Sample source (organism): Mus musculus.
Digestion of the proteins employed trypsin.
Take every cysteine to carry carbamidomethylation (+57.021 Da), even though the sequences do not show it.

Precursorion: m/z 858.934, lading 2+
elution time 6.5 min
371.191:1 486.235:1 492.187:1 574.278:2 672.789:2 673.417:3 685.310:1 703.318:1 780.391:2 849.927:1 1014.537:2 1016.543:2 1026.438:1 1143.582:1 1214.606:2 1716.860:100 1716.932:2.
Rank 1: SASVSAAEPEDKGDIIK (probable)
Elemental formula: C72H121N19O29; Explained intensity: 12%; Protein match: Intermembrane lipid transfer protein VPS13A (Vps13a, Q5H8C4); Location: 1017-1033; Observed mass: 1715.853 Da; Order not fixed by the main ion series: S1-A6, P9-D11, K12-D14, I15-K17
Annotated peaks:
574.278,b7
672.789,b14++
673.417,y6
685.310,b8-H2O
703.318,b8
849.927,precursor-H2O++
1014.537,y9
1143.582,y10
1214.606,y11